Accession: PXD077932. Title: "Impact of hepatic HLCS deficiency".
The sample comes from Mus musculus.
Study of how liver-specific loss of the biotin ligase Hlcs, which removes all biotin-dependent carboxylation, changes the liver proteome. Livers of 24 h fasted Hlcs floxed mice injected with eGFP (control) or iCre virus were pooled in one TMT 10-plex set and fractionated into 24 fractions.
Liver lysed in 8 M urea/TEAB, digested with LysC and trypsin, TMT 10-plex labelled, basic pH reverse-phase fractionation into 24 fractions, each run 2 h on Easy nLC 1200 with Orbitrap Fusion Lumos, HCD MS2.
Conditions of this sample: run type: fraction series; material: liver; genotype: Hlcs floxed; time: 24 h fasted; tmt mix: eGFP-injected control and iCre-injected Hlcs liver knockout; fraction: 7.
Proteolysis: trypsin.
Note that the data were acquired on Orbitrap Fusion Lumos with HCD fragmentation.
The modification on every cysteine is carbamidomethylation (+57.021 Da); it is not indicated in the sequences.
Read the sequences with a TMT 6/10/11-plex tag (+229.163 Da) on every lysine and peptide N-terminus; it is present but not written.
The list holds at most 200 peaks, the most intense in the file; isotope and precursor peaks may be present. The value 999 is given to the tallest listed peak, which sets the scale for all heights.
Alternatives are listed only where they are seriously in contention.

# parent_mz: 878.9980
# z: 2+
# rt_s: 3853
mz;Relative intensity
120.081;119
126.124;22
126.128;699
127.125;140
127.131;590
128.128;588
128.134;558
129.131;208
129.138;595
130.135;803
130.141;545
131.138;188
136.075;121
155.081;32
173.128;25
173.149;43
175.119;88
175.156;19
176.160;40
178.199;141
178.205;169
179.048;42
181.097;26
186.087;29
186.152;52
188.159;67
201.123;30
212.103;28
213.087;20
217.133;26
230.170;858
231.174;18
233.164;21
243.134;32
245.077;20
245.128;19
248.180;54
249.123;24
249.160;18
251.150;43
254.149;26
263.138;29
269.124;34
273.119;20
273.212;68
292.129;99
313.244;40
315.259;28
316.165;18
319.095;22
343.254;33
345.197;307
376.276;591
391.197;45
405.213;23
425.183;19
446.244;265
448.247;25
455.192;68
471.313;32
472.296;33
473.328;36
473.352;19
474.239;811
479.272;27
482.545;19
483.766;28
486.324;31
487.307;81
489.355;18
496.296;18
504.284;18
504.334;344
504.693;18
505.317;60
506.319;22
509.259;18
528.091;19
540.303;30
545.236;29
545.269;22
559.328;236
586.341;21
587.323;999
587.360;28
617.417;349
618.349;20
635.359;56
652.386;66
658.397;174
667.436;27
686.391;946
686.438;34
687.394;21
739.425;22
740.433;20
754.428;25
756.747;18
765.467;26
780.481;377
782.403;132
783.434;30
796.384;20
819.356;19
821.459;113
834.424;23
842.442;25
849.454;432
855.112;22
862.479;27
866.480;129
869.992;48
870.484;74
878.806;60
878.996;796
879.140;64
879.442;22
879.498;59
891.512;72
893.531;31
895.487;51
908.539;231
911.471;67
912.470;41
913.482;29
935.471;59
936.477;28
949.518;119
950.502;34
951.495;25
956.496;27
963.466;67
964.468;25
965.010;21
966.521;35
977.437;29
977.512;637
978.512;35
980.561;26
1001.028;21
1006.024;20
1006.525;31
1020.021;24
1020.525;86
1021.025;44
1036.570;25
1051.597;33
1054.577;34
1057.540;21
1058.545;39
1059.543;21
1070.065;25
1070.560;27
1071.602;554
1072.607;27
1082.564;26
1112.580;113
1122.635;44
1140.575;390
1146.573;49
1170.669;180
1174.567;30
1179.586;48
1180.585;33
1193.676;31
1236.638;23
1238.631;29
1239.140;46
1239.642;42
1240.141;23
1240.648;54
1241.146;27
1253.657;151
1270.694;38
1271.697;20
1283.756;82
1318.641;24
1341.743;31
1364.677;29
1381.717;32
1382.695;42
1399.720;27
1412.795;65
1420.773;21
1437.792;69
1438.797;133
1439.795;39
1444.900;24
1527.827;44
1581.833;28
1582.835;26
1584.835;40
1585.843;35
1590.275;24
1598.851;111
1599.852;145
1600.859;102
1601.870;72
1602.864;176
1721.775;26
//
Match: DELVYQYLQK (prob. 99%)
Modified residues: only the fixed ones | Elemental formula: C76[13C]8H131N15[15N]2O23 | Monoisotopic mass: 1755.9813 Da | Error: +0.1 ppm | Share of listed intensity explained: 74% | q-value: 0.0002 | Source protein: NHL repeat-containing protein 2 (Nhlrc2, Q8BZW8) | Location: 35-44 | Measured neutral mass: 1755.981 Da | Residues whose order the peaks leave open: none
Peak identities: 126.124 = tag reporter; 126.128 = tag reporter; 127.125 = tag reporter; 127.131 = tag reporter; 128.128 = tag reporter; 128.134 = tag reporter; 129.131 = tag reporter; 129.138 = tag reporter; 130.135 = tag reporter; 130.141 = tag reporter; 131.138 = tag reporter; 136.075 = imm(Y); 230.170 = intact tag; 231.174 = intact tag 13C; 243.134 = internal-EL; 263.138 = internal-VY; 292.129 = internal-YQ; 345.197 = b1; 376.276 = y1; 391.197 = internal-VYQ; 405.213 = internal-QYL; 446.244 = a2; 455.192 = internal-YQY; 474.239 = b2; 486.324 = y2-18; 487.307 = y2-17; 504.284 = internal-LVYQ; 504.334 = y2; 559.328 = a3; 587.323 = b3; 617.417 = y3; 658.397 = a4; 686.391 = b4; 687.394 = b4 13C; 780.481 = y4; 821.459 = a5; 849.454 = b5; 869.992 = parent-18^2+; 870.484 = parent-17^2+; 878.996 = parent^2+; 879.498 = parent^2+ 13C; 891.512 = y5-17; 908.539 = y5; 949.518 = a6; 977.512 = b6; 978.512 = b6 13C; 1054.577 = y6-17; 1071.602 = y6; 1072.607 = y6 13C; 1112.580 = a7; 1140.575 = b7; 1170.669 = y7; 1236.638 = b8-17; 1253.657 = b8; 1283.756 = y8; 1381.717 = b9; 1412.795 = y9